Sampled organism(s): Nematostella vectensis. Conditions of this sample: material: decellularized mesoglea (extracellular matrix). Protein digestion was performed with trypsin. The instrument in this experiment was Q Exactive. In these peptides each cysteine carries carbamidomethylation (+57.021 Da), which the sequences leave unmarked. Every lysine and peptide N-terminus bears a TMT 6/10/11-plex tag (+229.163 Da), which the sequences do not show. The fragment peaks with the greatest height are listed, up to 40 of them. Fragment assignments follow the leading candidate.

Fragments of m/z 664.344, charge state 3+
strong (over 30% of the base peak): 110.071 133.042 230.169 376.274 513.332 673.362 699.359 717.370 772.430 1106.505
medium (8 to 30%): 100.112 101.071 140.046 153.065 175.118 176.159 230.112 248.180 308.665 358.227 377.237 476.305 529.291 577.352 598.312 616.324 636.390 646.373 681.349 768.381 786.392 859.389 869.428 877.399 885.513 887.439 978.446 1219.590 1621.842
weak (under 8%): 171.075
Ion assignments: 673.36 -> y3 | 513.33 -> y2 | 376.27 -> y1 | 230.17 -> tag ion | 772.43 -> y4 | 133.04 -> immonium C(cam) | 717.37 -> b5 | 699.36 -> b5-H2O | 1106.51 -> b8 | 110.07 -> immonium H | 877.40 -> b6 | 101.07 -> immonium Q | 885.51 -> y5 | 616.32 -> b4 | 978.45 -> b7 | 529.29 -> b3 | 598.31 -> b4-H2O | 230.11 -> internal TQ | 1219.59 -> b9 | 358.23 -> b1 | 859.39 -> b6-H2O
Putative peptide: QGNSTCTQIVCHK
Reliability: confident, 99%
Mods: only the fixed ones
Formula: C76[13C]8H141N23[15N]2O26S2
Order not fixed by the main ion series: G2-N3